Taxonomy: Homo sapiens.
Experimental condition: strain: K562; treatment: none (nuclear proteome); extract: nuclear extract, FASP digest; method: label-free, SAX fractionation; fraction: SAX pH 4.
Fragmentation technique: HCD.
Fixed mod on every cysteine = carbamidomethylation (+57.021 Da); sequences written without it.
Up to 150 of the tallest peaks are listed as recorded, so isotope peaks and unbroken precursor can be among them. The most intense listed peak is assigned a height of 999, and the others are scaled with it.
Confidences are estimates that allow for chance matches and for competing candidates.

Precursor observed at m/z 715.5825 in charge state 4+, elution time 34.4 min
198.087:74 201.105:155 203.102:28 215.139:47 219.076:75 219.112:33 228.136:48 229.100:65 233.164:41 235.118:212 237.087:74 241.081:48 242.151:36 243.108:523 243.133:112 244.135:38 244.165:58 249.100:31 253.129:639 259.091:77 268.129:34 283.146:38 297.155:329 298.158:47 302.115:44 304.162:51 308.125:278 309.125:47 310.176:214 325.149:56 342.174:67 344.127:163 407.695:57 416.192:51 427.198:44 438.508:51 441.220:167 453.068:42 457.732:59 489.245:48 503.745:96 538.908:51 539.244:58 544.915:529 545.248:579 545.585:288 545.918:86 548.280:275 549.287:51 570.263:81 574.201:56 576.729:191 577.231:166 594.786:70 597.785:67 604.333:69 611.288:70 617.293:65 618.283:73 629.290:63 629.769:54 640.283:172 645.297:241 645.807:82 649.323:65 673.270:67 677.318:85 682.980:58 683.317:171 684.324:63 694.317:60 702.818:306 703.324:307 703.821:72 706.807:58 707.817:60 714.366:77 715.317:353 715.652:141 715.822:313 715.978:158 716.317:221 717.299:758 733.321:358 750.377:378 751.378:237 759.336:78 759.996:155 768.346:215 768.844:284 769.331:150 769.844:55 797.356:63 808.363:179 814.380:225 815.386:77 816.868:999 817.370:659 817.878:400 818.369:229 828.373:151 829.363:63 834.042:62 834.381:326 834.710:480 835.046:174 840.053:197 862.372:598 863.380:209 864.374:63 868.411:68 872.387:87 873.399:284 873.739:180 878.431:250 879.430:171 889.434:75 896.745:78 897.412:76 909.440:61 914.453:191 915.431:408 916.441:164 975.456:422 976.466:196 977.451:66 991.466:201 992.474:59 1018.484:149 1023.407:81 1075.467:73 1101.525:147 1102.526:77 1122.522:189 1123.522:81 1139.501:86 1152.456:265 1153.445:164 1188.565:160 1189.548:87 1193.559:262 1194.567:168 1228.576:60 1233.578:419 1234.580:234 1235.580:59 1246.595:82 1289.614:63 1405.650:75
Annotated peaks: 310.176 = y(2) | 677.318 = y(5) | 814.380 = y(6) | 407.695 = y(6)^2 | 915.431 = y(7) | 1101.525 = y(9) | 1188.565 = y(10) | 594.786 = y(10)^2 | 1289.614 = y(11) | 645.297 = y(11)^2 | 702.818 = y(12)^2 | 768.346 = y(13)^2 | 816.868 = y(14)^2 | 544.915 = y(14)^3 | 797.356 = y(20)^3 | 840.053 = y(21)^3 | 896.745 = y(23)^3 | 243.108 = b(3) | 342.174 = b(4) | 897.412 = y(7)-H2O | 694.317 = y(12)-NH3^2 | 759.336 = y(13)-H2O^2 | 808.363 = y(14)-NH3^2 | 872.387 = y(15)-H2O^2 | 325.149 = b(4)-NH3 | 344.127 = int. PMD | 545.248 = y(14)^3 M+1 | 545.585 = y(14)^3 M+2 | 545.918 = y(14)^3 M+3 | 703.324 = y(12)^2 M+1 | 703.821 = y(12)^2 M+2 | 768.844 = y(13)^2 M+1 | 815.386 = y(6) M+1 | 817.370 = y(14)^2 M+1 | 817.878 = y(14)^2 M+2 | 916.441 = y(7) M+1 | 1102.526 = y(9) M+1
ID: GNAVQLKEEEEPMDTSSVTHTEHYK (prob. 0.98)
Modifications: none
Monoisotopic mass: 2858.3029 Da
Mass error: -0.7 ppm
Backbone bonds with an ion: 14 of 24
Organism: Homo sapiens
Order taken from the database: G1-N2, L6-E11, S17-V18, T21-H23, Y24-K25
Another precursor seems to contribute: VNEHEQDGNELQTTPEFR/3 at m/z 714.99, with 548.280 = y(4) | 750.377 = y(6) | 878.431 = y(7) | 1023.407 = b(9) | 1152.456 = b(10)